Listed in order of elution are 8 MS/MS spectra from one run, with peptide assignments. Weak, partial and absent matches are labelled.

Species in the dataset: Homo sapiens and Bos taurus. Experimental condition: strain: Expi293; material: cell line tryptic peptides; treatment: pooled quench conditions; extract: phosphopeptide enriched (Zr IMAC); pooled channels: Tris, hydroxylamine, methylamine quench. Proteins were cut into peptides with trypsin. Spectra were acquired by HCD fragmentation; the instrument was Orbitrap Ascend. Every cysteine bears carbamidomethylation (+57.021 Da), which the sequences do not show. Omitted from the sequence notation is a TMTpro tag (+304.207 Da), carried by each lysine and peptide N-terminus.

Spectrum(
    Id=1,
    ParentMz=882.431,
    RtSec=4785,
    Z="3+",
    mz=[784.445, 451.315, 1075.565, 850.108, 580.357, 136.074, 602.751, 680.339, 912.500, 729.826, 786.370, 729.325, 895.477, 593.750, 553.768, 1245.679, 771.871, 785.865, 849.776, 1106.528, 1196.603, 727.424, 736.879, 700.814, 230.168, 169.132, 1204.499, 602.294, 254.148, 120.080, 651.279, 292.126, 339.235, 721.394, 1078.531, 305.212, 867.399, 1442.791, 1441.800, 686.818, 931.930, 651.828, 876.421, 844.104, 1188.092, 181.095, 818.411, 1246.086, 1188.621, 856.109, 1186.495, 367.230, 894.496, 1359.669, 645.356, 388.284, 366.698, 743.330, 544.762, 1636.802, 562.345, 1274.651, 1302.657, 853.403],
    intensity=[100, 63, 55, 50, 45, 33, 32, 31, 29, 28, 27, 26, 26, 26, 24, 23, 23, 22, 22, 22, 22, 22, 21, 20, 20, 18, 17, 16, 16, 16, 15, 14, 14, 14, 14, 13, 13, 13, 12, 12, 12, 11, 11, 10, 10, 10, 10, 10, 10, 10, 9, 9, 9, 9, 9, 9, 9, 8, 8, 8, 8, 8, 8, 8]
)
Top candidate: RS[+79.9663]DSASSEPVGIYQGFEK - 0.70; or RSDS[+79.9663]ASSEPVGIYQGFEK - 0.25
From protein: Protein kinase C delta type (PRKCD, Q05655)
Fragment matches for the first candidate: Imm-F 120.080, Imm-Y 136.074, internal-PVG 254.148, internal-YQ 292.126, cleaved tag 305.212, b4-H3PO4++ 366.698, internal-PVGI 367.230, y1 451.315, b8-H3PO4++ 553.768, y2-H2O 562.345, y2 580.357, b8-H2O++ 593.750, b9-H3PO4++ 602.294, b8++ 602.751, b3-H3PO4 645.356, b9++ 651.279, b10-H3PO4++ 651.828, b11-H3PO4++ 680.339, b10++ 700.814, y10++ 721.394, y3 727.424, b11++ 729.325, b11++ isotope 729.826, b12-H3PO4++ 736.879, b3 743.330, y4 784.445, b12++ 785.865, b12++ isotope 786.370, b13-H3PO4++ 818.411, precursor-H3PO4+++ 849.776, precursor-H3PO4+++ isotope 850.108, b13++ 867.399, precursor-H2O+++ 876.421, y5-H2O 894.496, y5-NH3 895.477, y5 912.500, y6 1075.565, b8-H3PO4 1106.528, b8-H2O 1186.495, b8 1204.499, y8 1245.679, b10-H3PO4 1302.657, b11-H3PO4 1359.669, y10 1441.800, y10 isotope 1442.791

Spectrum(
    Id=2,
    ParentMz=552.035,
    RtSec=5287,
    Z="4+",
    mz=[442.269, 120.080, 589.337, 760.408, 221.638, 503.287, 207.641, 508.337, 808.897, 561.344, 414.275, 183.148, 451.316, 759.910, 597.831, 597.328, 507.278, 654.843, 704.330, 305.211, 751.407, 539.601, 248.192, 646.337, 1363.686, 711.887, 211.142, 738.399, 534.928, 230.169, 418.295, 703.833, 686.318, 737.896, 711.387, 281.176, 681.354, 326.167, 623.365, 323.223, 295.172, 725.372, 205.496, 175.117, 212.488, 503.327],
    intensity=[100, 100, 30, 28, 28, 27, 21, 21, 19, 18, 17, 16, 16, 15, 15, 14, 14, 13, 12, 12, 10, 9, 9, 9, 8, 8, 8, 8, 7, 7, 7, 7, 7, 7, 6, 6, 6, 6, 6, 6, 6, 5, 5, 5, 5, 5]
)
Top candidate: HFPLDLRTS[+79.9663]MDGK - 0.65; or HFPLDLRT[+79.9663]SMDGK - 0.30
Fragment matches for the first candidate: Imm-F 120.080, internal-PL-CO 183.148, internal-PL 211.142, b1++ 221.638, b2++ 295.172, cleaved tag 305.211, internal-PLD 326.167, a1 414.275, b1 442.269, y1 451.316, y2 508.337, y11+++ 539.601, a2 561.344, b2 589.337, y8-H3PO4++ 597.328, y8-H3PO4++ isotope 597.831, y3 623.365, y9-H3PO4++ 654.843, y9++ 703.833, y9++ isotope 704.330, y10-H3PO4++ 711.387, y10-H3PO4++ isotope 711.887, y11-H3PO4++ 759.910, y11-H3PO4++ isotope 760.408, y11++ 808.897

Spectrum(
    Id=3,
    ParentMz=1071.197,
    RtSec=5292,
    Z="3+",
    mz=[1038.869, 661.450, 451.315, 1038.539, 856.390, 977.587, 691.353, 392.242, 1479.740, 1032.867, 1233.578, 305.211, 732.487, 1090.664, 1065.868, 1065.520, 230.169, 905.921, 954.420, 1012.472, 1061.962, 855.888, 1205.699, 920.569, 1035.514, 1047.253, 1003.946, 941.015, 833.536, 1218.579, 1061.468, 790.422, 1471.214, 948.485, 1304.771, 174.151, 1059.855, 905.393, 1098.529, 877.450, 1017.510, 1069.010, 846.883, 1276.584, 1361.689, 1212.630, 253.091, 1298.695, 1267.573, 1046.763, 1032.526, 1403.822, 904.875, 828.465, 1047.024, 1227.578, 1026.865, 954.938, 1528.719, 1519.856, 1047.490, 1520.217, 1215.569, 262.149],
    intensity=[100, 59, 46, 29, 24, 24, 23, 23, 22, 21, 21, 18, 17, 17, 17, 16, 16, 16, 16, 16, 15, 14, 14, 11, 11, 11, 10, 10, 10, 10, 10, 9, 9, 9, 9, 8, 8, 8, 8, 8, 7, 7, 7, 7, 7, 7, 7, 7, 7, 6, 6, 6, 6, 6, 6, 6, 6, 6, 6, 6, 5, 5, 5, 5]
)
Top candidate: SPSDVSASES[+79.9663]PQHDVVDLGSTAPLK - 0.95
Calculated monoisotopic mass: 3210.5943 Da
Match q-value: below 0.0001
From protein: Transmembrane protein 102 (TMEM102, Q8N9M5)
Fragment matches: internal-HD 253.091, cleaved tag 305.211, b1 392.242, y1 451.315, y3 661.450, b4 691.353, y4 732.487, b5 790.422, y13++ 828.465, y5 833.536, b14-H3PO4++ 855.888, b14-H3PO4++ isotope 856.390, b6 877.450, b14++ 904.875, y6 920.569, y15++ 941.015, b7 948.485, b15++ 954.420, y7 977.587, b16++ 1003.946, b17-H3PO4++ 1012.472, b8-H2O 1017.510, b8 1035.514, precursor-H3PO4+++ 1038.539, precursor-H3PO4+++ isotope 1038.869, b17++ 1061.468, b17++ isotope 1061.962, precursor-NH3+++ 1065.520, b18-H3PO4++ 1069.010, y8 1090.664, y9 1205.699, b10-H3PO4 1233.578, b22-NH3++ 1267.573, y10 1304.771, y24-H3PO4++ 1361.689, y11 1403.822

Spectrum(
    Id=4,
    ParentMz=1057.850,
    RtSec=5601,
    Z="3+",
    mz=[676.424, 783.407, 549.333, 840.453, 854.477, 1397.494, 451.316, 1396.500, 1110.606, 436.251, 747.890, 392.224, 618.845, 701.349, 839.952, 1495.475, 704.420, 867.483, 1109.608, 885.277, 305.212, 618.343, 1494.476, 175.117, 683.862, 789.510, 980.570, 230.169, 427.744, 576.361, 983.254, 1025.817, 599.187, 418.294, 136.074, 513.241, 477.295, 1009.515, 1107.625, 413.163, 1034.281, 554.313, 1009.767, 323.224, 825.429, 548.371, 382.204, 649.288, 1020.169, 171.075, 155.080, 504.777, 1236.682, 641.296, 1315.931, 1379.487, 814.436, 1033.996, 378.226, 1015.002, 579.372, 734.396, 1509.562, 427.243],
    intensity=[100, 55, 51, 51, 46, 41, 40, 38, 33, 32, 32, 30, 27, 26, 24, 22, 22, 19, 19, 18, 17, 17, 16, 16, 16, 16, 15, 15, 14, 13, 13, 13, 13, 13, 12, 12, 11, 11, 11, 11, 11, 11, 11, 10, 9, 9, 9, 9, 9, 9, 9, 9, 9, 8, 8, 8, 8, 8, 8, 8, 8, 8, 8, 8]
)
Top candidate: TAVQYIES[+79.9663]SDSEEIETSELPQK - 0.30; or TAVQYIESS[+79.9663]DSEEIETSELPQK - 0.20; or TAVQYIESSDSEEIETS[+79.9663]ELPQK - 0.20; or TAVQYIESSDS[+79.9663]EEIETSELPQK - 0.15
From protein: Helicase-like transcription factor (HLTF, Q14527)
Fragment matches for the first candidate: Imm-Y 136.074, cleaved tag 305.212, y1 451.316, b2 477.295, a3 548.371, b3 576.361, y2 579.372, y8++ 618.343, y3 676.424, b4 704.420, y4 789.510, b5 867.483, b6 980.570, b7 1109.608

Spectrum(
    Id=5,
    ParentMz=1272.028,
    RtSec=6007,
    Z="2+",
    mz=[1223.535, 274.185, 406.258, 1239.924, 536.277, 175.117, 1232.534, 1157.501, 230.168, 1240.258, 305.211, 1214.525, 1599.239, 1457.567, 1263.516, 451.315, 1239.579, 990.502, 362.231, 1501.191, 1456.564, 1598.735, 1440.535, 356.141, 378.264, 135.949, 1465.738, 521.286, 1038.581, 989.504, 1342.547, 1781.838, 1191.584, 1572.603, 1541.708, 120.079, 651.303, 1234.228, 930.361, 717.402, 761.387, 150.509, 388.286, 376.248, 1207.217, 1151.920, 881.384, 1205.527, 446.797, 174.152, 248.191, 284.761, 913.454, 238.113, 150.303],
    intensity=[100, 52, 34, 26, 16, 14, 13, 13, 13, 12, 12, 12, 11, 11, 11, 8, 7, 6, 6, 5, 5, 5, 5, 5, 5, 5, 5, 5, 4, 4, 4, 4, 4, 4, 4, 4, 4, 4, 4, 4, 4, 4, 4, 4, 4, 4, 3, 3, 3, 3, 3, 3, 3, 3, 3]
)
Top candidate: TPEELDDS[+79.9663]DFETEDFDVR - 0.99
Calculated monoisotopic mass: 2542.0597 Da
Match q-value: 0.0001
Fragment matches: Imm-F 120.079, y1 175.117, y2 274.185, cleaved tag 305.211, internal-PEE 356.141, a1 378.264, b1 406.258, y4 536.277, y5 651.303, b4 761.387, y7 881.384, b6 989.504, y9 1157.501, precursor-NH3++ 1263.516, y12-H3PO4 1456.564

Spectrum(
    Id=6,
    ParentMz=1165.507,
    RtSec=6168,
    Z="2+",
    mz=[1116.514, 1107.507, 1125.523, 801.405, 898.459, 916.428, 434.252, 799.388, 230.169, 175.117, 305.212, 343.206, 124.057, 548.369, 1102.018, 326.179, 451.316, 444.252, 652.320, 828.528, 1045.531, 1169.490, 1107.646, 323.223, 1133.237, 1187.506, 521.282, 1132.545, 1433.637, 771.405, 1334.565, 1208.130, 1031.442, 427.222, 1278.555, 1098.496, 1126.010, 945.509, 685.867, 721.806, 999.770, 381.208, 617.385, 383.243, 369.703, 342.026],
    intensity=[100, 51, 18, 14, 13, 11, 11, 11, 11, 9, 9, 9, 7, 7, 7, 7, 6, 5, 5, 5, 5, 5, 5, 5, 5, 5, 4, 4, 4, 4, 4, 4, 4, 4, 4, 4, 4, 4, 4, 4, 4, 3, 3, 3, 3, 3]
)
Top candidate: ESMFVFSS[+79.9663]DDEEVTPAR - 0.80; or ESMFVFS[+79.9663]SDDEEVTPAR - 0.20
From protein: Sestrin-1 (SESN1, Q9Y6P5)
Fragment matches for the first candidate: y1 175.117, cleaved tag 305.212, y3-NH3 326.179, y3 343.206, y4-NH3 427.222, b1 434.252, y4 444.252, b2 521.282, b3 652.320, b4 799.388, y7 801.405, b5 898.459, y8 916.428, y9 1031.442, b6 1045.531, precursor-H3PO4++ 1116.514, b7 1132.545, y11-H3PO4 1187.506, y12-H3PO4 1334.565, y13-H3PO4 1433.637

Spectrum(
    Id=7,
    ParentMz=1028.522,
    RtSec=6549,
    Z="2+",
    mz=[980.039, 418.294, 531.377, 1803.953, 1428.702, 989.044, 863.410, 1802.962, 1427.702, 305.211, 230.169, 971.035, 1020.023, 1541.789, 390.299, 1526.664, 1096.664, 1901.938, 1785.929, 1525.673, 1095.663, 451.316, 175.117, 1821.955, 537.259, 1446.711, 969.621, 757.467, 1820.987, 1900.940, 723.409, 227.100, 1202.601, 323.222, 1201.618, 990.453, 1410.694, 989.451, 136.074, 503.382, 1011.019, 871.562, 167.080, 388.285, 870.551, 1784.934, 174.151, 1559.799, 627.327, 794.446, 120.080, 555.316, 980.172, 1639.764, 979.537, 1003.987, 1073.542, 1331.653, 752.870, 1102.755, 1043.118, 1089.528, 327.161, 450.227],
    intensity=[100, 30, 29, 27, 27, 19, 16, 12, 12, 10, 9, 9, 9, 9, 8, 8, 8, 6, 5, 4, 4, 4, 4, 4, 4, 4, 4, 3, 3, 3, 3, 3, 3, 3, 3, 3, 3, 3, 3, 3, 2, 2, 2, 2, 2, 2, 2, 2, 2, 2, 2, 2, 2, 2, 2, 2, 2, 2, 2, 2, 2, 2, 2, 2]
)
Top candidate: IIPELVGS[+79.9663]PTQSTSSR - 0.99
Calculated monoisotopic mass: 2055.0574 Da
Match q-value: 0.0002
From protein: Bromodomain and WD repeat-containing protein 1 (BRWD1, Q9NSI6)
Fragment matches: y1 175.117, cleaved tag 305.211, internal-PTQ 327.161, a1 390.299, b1 418.294, y4 450.227, a2 503.382, b2 531.377, y5 537.259, b4 757.467, y8 863.410, b5 870.551, b5 isotope 871.562, b6 969.621, precursor-H3PO4++ 979.537, y10-H3PO4 989.451, y10-H3PO4 isotope 990.453, precursor-NH3++ 1020.023, b8-H3PO4 1095.663, y14-H3PO4 1427.702, y14 1525.673

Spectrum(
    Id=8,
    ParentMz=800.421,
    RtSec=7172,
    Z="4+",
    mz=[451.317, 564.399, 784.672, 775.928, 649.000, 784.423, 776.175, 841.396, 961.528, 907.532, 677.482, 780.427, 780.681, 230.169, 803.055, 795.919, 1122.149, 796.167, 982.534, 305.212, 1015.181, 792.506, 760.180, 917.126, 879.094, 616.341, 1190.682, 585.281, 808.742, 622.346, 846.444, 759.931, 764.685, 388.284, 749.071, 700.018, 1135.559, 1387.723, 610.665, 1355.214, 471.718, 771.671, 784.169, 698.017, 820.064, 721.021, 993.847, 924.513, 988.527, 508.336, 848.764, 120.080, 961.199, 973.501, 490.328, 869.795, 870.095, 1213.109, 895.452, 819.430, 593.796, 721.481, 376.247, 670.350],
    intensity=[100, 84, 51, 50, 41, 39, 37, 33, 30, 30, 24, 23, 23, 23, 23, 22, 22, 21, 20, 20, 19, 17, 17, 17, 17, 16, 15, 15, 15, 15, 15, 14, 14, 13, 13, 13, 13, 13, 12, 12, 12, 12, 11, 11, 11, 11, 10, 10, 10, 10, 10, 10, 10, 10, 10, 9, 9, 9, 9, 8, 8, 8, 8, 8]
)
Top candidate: ARS[+79.9663]NENLDKIDM[+15.9949]SLDDIIK - 0.98
Calculated monoisotopic mass: 3197.6825 Da
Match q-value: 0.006
Fragment matches: cleaved tag 305.212, b1 376.247, y1 451.317, b5++ 471.718, y2 564.399, b7++ 585.281, b10+++ 610.665, b11+++ 649.000, y3 677.482, b12+++ 698.017, precursor-H3PO4++++ 775.928, precursor-H3PO4++++ isotope 776.175, precursor-CH4SO++++ 784.423, precursor-CH4SO++++ isotope 784.672, y4 792.506, precursor-H2O++++ 795.919, precursor-NH3++++ 796.167, b15+++ 803.055, b16+++ 841.396, b17+++ 879.094, y5 907.532, y8-CH4SO 1190.682